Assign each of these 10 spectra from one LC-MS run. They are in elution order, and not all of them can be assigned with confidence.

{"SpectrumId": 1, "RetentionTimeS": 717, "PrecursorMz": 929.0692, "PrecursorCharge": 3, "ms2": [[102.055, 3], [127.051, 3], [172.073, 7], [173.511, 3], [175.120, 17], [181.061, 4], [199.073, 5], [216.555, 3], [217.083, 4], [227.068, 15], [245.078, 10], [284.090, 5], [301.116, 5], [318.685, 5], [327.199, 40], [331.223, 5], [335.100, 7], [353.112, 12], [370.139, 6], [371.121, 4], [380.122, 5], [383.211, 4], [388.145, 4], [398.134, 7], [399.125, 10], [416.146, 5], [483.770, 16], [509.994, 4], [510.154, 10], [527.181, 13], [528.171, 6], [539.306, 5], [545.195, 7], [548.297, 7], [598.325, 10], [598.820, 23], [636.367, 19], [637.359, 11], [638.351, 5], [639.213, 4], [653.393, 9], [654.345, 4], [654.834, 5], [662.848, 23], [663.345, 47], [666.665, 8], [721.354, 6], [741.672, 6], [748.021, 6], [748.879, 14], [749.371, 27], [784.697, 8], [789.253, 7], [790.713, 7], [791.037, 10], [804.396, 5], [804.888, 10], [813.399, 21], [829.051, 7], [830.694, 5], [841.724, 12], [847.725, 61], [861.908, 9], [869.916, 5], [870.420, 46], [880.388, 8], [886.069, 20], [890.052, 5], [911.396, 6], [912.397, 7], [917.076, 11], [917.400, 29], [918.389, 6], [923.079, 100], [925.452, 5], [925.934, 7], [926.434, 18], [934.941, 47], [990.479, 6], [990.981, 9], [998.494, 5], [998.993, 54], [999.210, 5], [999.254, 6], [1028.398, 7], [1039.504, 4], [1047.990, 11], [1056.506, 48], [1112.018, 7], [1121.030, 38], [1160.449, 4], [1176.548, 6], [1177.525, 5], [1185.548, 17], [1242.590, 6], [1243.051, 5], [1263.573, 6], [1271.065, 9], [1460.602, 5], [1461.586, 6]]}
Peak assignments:
m/z 175.120: y1
m/z 331.223: y2
m/z 653.393: y5
m/z 327.199: y5 2+
m/z 483.770: y8 2+
m/z 548.297: y9 2+
m/z 598.820: y10 2+
m/z 663.345: y11 2+
m/z 749.371: y13 2+
m/z 813.399: y14 2+
m/z 870.420: y15 2+
m/z 934.941: y16 2+
m/z 998.993: y17 2+
m/z 1056.506: y18 2+
m/z 1121.030: y19 2+
m/z 1185.548: y20 2+
m/z 1242.590: y21 2+
m/z 1271.065: y22 2+
m/z 847.725: y22 3+
m/z 886.069: y23 3+
m/z 245.078: b2
m/z 416.146: b4
m/z 545.195: b5
m/z 789.253: b7
m/z 1160.449: b10
m/z 539.306: y4-NH3
m/z 636.367: y5-NH3
m/z 318.685: y5-NH3 2+
m/z 654.345: y11-H2O 2+
m/z 654.834: y11-NH3 2+
m/z 804.396: y14-H2O 2+
m/z 804.888: y14-NH3 2+
m/z 861.908: y15-NH3 2+
m/z 925.934: y16-H2O 2+
m/z 926.434: y16-NH3 2+
m/z 990.479: y17-NH3 2+
m/z 1047.990: y18-NH3 2+
m/z 1112.018: y19-H2O 2+
m/z 1176.548: y20-H2O 2+
m/z 227.068: b2-H2O
m/z 284.090: b3-H2O
m/z 398.134: b4-H2O
m/z 399.125: b4-NH3
m/z 527.181: b5-H2O
m/z 528.171: b5-NH3
m/z 1028.398: b9-H2O
m/z 102.055: a1
m/z 217.083: a2
m/z 923.079: precursor-H2O 3+
m/z 172.073: internal GN
m/z 301.116: internal GNE
m/z 990.981: y17-NH3 2+ iso1
Call: EDGNEEDKENQGDETQ(+0.98)GQQPPQRR (confidence 55%); else EDGNEEDKENQ(+0.98)GDETQGQQPPQRR (confidence 30%); else EDGNEEDKENQGDETQGQQ(+0.98)PPQRR (confidence 5%)
Observed mass: 2784.186 Da

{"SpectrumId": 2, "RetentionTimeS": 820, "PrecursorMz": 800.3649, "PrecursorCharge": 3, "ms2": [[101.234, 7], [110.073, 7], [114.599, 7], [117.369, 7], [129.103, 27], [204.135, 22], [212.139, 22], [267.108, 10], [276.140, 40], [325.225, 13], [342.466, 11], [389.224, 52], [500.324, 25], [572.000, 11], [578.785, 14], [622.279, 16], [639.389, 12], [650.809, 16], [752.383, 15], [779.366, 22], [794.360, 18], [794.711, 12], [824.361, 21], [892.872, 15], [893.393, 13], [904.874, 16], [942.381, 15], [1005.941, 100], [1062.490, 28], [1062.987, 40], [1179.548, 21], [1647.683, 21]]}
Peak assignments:
m/z 204.135: y2
m/z 500.324: y5
m/z 578.785: y11 2+
m/z 824.361: y16 2+
m/z 1005.941: y19 2+
m/z 1062.490: y20 2+
m/z 276.140: b2
m/z 389.224: b3
m/z 752.383: b6
m/z 622.279: b11 2+
m/z 129.103: y1-H2O
m/z 212.139: b2-CH4SO
m/z 325.225: b3-CH4SO
m/z 1179.548: b11-CH4SO
m/z 794.360: precursor-H2O 3+
m/z 110.073: H immonium
m/z 1062.987: y20 2+ iso1
Call: M(+15.99)KLPEHPEGGEPEDDEAPAKGK with a sodium ion in place of a proton (+21.982 Da); the site is not settled (confidence 40%)
Observed mass: 2398.073 Da

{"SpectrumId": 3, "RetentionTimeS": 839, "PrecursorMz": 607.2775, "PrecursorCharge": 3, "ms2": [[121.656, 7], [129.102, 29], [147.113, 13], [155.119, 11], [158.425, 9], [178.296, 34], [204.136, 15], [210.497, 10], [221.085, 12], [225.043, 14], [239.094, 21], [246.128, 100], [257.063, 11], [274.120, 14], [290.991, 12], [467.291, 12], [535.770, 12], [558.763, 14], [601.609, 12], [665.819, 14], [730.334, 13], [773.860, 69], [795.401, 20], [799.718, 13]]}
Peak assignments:
m/z 147.113: y1
m/z 204.136: y2
m/z 795.401: y8
m/z 665.819: y12 2+
m/z 730.334: y13 2+
m/z 773.860: y14 2+
m/z 274.120: b2
m/z 129.102: y1-H2O
m/z 246.128: a2
m/z 601.609: precursor-NH3 3+
Call: C(+57.02)ISEDQ(+0.98)KYGGKGYEGK (confidence 80%)
Observed mass: 1818.811 Da

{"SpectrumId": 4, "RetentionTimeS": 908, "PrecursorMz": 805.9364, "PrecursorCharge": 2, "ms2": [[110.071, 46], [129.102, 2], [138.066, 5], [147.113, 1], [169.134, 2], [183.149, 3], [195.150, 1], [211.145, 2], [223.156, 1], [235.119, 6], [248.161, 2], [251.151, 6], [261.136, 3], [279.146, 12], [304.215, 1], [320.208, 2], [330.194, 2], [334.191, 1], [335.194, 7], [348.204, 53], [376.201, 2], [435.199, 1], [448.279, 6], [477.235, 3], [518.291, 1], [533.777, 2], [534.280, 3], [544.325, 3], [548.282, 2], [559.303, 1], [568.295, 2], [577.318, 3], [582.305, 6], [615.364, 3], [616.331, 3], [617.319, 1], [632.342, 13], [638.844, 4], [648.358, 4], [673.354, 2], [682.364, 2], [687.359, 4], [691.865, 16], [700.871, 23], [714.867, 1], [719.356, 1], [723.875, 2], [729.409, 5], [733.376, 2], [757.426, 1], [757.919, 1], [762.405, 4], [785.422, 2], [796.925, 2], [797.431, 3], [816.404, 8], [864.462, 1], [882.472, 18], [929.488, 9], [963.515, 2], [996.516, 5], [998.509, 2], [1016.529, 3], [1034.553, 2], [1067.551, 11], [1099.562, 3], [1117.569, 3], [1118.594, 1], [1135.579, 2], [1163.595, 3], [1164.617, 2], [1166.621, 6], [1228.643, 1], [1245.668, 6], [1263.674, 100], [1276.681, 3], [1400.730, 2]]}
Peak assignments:
m/z 147.113: y1
m/z 248.161: y2
m/z 335.194: y3
m/z 448.279: y4
m/z 577.318: y5
m/z 648.358: y6
m/z 785.422: y7
m/z 882.472: y8
m/z 996.516: y9
m/z 1067.551: y10
m/z 534.280: y10 2+
m/z 1166.621: y11
m/z 1263.674: y12
m/z 632.342: y12 2+
m/z 1400.730: y13
m/z 700.871: y13 2+
m/z 211.145: b2
m/z 348.204: b3
m/z 544.325: b5
m/z 615.364: b6
m/z 729.409: b7
m/z 963.515: b9
m/z 1034.553: b10
m/z 1163.595: b11
m/z 582.305: b11 2+
m/z 1276.681: b12
m/z 638.844: b12 2+
m/z 682.364: b13 2+
m/z 129.102: y1-H2O
m/z 864.462: y8-H2O
m/z 1245.668: y12-H2O
m/z 691.865: y13-H2O 2+
m/z 330.194: b3-H2O
m/z 673.354: b13-H2O 2+
m/z 723.875: b14-H2O 2+
m/z 183.149: a2
m/z 320.208: a3
m/z 796.925: precursor-H2O 2+
m/z 797.431: precursor-NH3 2+
m/z 223.156: internal LH-CO
m/z 235.119: internal HP
m/z 251.151: internal LH
m/z 334.191: internal HPV
m/z 435.199: internal PHAE
m/z 548.282: internal PHAEI
m/z 110.071: H immonium
Call: PLHPVANPHAEISTK (confidence 99%)
Calculated monoisotopic mass: 1609.8576 Da
Cleavages seen: 13 of 14
Observed mass: 1609.858 Da

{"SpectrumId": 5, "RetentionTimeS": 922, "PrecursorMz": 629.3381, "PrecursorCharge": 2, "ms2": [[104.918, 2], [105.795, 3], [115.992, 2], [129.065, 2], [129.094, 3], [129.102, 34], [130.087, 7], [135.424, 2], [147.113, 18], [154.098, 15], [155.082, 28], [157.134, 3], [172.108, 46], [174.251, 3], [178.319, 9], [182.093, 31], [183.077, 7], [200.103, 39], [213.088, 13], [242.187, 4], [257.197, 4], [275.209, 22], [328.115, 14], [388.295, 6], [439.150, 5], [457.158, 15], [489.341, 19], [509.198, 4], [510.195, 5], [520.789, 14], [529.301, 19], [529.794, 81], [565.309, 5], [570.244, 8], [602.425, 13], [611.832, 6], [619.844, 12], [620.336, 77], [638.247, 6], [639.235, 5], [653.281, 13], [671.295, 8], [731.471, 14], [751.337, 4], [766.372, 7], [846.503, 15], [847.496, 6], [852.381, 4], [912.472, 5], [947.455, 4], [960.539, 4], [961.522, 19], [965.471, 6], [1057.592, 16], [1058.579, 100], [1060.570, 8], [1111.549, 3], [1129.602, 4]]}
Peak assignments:
m/z 147.113: y1
m/z 275.209: y2
m/z 388.295: y3
m/z 489.341: y4
m/z 602.425: y5
m/z 731.471: y6
m/z 846.503: y7
m/z 961.522: y8
m/z 1058.579: y9
m/z 529.794: y9 2+
m/z 1129.602: y10
m/z 565.309: y10 2+
m/z 200.103: b2
m/z 1111.549: b10
m/z 129.102: y1-H2O
m/z 130.087: y1-NH3
m/z 257.197: y2-H2O
m/z 520.789: y9-H2O 2+
m/z 182.093: b2-H2O
m/z 183.077: b2-NH3
m/z 509.198: b5-H2O
m/z 638.247: b6-H2O
m/z 639.235: b6-NH3
m/z 751.337: b7-H2O
m/z 852.381: b8-H2O
m/z 965.471: b9-H2O
m/z 172.108: a2
m/z 620.336: precursor-H2O 2+
m/z 213.088: internal PD
m/z 242.187: internal IK
m/z 328.115: internal PDN(+0.98)
m/z 457.158: internal PDN(+0.98)E
m/z 570.244: internal PDN(+0.98)EI
m/z 671.295: internal PDN(+0.98)EIT
Call: QAPDN(+0.98)EITIKK (confidence 99%)
Calculated monoisotopic mass: 1256.6612 Da
Cleavages seen: 10 of 10
Observed mass: 1256.662 Da

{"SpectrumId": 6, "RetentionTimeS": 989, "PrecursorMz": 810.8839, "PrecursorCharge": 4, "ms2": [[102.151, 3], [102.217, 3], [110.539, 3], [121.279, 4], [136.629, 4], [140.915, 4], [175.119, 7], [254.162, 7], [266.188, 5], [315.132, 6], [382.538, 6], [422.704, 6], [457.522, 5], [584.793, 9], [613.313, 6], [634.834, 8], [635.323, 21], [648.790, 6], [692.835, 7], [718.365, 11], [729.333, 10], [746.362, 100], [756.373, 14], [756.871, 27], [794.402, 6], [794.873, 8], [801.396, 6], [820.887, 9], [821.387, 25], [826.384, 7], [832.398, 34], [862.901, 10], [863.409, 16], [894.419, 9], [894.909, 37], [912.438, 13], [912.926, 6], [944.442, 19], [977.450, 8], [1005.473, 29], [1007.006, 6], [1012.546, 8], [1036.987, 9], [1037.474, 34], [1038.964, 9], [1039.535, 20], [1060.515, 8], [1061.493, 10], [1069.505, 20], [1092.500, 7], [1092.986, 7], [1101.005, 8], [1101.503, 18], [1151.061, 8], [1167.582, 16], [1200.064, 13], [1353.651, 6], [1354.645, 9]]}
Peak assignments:
m/z 175.119: y1
m/z 635.323: y12 2+
m/z 692.835: y13 2+
m/z 756.871: y15 2+
m/z 821.387: y16 2+
m/z 894.909: y17 2+
m/z 944.442: y18 2+
m/z 1037.474: y20 2+
m/z 1101.503: y21 2+
m/z 832.398: y24 3+
m/z 254.162: b2
m/z 746.362: b6
m/z 1039.535: b9
m/z 1167.582: b10
m/z 1353.651: b12
m/z 1200.064: b23 2+
m/z 862.901: y17-CH4SO 2+
m/z 912.438: y18-CH4SO 2+
m/z 1005.473: y20-CH4SO 2+
m/z 1069.505: y21-CH4SO 2+
m/z 1092.500: y21-H2O 2+
m/z 1092.986: y21-NH3 2+
m/z 729.333: b6-NH3
m/z 826.384: b7-NH3
m/z 718.365: b13-NH3 2+
m/z 977.450: b18-H2O 2+
m/z 315.132: internal QGE
m/z 863.409: y17-CH4SO 2+ iso1
m/z 1354.645: b12 iso1
Call: RPQYSNPPVQGEVM(+15.99)EGADNQGAGEQ(+0.98)GRPVR (confidence 30%); else RPQYSNPPVQGEVM(+15.99)EGADN(+0.98)QGAGEQGRPVR (confidence 25%); else RPQYSNPPVQGEVM(+15.99)EGADNQ(+0.98)GAGEQGRPVR (confidence 25%)
Observed mass: 3239.506 Da

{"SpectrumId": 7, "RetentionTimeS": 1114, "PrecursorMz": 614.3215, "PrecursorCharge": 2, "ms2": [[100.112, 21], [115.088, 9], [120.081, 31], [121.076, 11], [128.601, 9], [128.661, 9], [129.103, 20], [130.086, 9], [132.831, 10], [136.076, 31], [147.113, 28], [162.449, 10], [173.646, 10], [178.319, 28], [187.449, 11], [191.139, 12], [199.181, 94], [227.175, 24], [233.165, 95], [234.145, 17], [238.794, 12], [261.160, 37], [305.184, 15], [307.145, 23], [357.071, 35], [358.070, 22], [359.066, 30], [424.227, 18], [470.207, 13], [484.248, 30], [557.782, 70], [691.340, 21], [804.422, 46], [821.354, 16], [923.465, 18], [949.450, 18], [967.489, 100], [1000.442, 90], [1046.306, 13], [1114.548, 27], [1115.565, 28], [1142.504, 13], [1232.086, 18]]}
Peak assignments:
m/z 147.113: y1
m/z 234.145: y2
m/z 305.184: y3
m/z 691.340: y6
m/z 804.422: y7
m/z 967.489: y8
m/z 484.248: y8 2+
m/z 1114.548: y9
m/z 557.782: y9 2+
m/z 261.160: b2
m/z 424.227: b3
m/z 923.465: b7
m/z 129.103: y1-H2O
m/z 130.086: y1-NH3
m/z 233.165: a2
m/z 120.081: F immonium
m/z 136.076: Y immonium
Call: IFYIDRN(+0.98)ASK (confidence 99%)
Calculated monoisotopic mass: 1226.6295 Da
Cleavages seen: 7 of 9
Observed mass: 1226.628 Da

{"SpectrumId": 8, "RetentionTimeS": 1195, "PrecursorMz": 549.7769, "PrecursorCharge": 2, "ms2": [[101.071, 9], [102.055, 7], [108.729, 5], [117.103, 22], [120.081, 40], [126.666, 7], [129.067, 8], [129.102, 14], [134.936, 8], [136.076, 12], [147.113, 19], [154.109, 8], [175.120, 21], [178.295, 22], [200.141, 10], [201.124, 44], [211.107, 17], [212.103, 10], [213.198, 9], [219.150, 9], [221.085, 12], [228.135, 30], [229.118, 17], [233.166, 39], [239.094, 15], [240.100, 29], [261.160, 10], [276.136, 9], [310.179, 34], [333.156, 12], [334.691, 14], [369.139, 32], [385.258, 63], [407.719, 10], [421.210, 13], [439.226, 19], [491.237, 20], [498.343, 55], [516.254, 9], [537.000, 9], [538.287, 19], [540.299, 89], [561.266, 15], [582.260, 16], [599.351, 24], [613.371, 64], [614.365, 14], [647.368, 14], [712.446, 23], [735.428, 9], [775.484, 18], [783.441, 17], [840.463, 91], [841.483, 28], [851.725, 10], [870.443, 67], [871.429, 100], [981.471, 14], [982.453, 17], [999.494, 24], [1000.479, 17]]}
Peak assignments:
m/z 147.113: y1
m/z 310.179: y2
m/z 439.226: y3
m/z 538.287: y4
m/z 871.429: y7
m/z 999.494: y8
m/z 228.135: b2
m/z 561.266: b5
m/z 129.102: y1-H2O
m/z 421.210: y3-H2O
m/z 981.471: y8-H2O
m/z 982.453: y8-NH3
m/z 491.237: y8-H2O 2+
m/z 211.107: b2-NH3
m/z 200.141: a2
m/z 333.156: internal QGF
m/z 101.071: Q immonium
m/z 102.055: E immonium
m/z 120.081: F immonium
m/z 136.076: Y immonium
Call: VQGFQ(+0.98)VEYK (confidence 85%); else VQ(+0.98)GFQVEYK (confidence 10%)
Calculated monoisotopic mass: 1097.5393 Da
Cleavages seen: 6 of 8
Observed mass: 1097.539 Da

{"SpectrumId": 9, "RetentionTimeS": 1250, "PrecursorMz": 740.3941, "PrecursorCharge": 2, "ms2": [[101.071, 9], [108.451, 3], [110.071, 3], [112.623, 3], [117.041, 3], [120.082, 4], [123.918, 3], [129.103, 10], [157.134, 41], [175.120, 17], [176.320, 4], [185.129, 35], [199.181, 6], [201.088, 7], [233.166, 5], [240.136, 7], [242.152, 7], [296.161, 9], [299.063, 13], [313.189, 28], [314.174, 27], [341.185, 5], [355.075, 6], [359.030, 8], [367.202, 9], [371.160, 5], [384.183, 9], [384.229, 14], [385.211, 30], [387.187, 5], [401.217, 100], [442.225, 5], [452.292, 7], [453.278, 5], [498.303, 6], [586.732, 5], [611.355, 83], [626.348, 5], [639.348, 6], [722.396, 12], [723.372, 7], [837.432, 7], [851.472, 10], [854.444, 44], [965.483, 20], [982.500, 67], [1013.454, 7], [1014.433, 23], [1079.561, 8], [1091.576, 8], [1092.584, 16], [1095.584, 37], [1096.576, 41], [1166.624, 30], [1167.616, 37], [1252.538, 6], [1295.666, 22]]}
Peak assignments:
m/z 175.120: y1
m/z 401.217: y3
m/z 611.355: y5
m/z 854.444: y7
m/z 982.500: y8
m/z 1095.584: y9
m/z 1166.624: y10
m/z 1295.666: y11
m/z 185.129: b2
m/z 314.174: b3
m/z 385.211: b4
m/z 626.348: b6
m/z 965.483: y8-NH3
m/z 296.161: b3-H2O
m/z 367.202: b4-H2O
m/z 723.372: b7-NH3
m/z 157.134: a2
m/z 201.088: internal Q(+0.98)A
m/z 242.152: internal LQ
m/z 313.189: internal ALQ
m/z 101.071: Q immonium
Call: ALQ(+0.98)ALQNEPIPER (confidence 98%)
Calculated monoisotopic mass: 1478.7729 Da
Cleavages seen: 8 of 12
Observed mass: 1478.774 Da

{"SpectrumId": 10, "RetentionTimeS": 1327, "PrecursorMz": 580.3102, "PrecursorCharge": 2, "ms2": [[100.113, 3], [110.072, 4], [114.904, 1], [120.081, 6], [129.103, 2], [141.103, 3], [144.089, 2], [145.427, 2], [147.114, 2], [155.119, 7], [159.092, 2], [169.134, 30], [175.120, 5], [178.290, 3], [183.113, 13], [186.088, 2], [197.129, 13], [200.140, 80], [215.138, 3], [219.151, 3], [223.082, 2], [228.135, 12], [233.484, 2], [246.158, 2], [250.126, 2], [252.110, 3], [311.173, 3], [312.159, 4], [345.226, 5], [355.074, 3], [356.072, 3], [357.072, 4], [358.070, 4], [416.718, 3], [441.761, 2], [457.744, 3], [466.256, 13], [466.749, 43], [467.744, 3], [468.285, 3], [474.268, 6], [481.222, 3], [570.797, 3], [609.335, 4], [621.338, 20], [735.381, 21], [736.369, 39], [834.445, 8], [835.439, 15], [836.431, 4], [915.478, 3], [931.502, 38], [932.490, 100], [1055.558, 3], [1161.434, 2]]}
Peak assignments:
m/z 175.120: y1
m/z 246.158: y2
m/z 345.226: y3
m/z 474.268: y4
m/z 621.338: y5
m/z 311.173: y5 2+
m/z 736.369: y6
m/z 835.439: y7
m/z 932.490: y8
m/z 466.749: y8 2+
m/z 228.135: b2
m/z 457.744: y8-H2O 2+
m/z 200.140: a2
m/z 169.134: internal PV-CO
m/z 197.129: internal PV
m/z 312.159: internal PVN(+0.98)
m/z 120.081: F immonium
Call: NLPVN(+0.98)FEVAR (confidence 98%)
Calculated monoisotopic mass: 1158.6033 Da
Cleavages seen: 8 of 9
Observed mass: 1158.606 Da

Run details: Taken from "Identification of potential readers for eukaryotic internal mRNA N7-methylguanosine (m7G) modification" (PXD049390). This one is from Homo sapiens. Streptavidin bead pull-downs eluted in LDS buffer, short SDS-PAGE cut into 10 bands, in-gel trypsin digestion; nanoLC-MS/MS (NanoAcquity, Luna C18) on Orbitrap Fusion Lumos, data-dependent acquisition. Experimental condition: strain: HepG2; material: cell lysate; extract: biotinylated RNA probe streptavidin pull-down; fraction: gel band 05. Proteins were cut into peptides with trypsin. These spectra were measured on Orbitrap Fusion Lumos.